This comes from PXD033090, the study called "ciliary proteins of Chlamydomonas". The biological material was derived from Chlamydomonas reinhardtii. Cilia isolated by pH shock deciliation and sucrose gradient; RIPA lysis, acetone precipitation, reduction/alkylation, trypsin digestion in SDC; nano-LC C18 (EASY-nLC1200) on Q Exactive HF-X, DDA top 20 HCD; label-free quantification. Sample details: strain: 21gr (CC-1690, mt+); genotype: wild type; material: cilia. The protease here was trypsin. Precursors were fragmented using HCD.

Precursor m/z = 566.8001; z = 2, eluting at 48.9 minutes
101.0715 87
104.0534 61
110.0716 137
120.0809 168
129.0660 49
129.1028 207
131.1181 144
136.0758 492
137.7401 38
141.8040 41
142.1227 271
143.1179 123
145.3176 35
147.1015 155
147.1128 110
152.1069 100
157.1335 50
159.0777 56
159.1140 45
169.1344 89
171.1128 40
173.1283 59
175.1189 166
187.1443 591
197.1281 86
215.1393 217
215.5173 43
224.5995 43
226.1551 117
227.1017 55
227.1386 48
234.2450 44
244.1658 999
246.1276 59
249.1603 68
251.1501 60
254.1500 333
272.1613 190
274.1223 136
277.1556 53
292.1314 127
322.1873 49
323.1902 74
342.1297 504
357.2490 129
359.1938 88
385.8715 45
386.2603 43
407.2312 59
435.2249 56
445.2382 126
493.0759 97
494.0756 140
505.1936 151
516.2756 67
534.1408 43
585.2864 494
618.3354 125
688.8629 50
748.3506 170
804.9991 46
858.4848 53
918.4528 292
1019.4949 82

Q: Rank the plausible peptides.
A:
1. LTGLYPEDPK 99%

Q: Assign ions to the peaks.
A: 129.1028 y1-H2O, 136.0758 Imm-Y, 143.1179 GL-CO internal, 147.1128 y1, 159.0777 TG internal, 171.1128 GL internal, 187.1443 a2, 197.1281 b2-H2O, 215.1393 b2, 226.1551 y2-H2O, 227.1017 PE internal, 227.1386 y2-NH3, 244.1658 y2, 249.1603 LY-CO internal, 254.1500 b3-H2O, 272.1613 b3, 277.1556 LY internal, 342.1297 PED internal, 359.1938 y3, 435.2249 TGLY internal, 505.1936 YPED internal, 585.2864 y5, 748.3506 y6, 918.4528 y8, 1019.4949 y9

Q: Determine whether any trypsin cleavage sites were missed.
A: None present.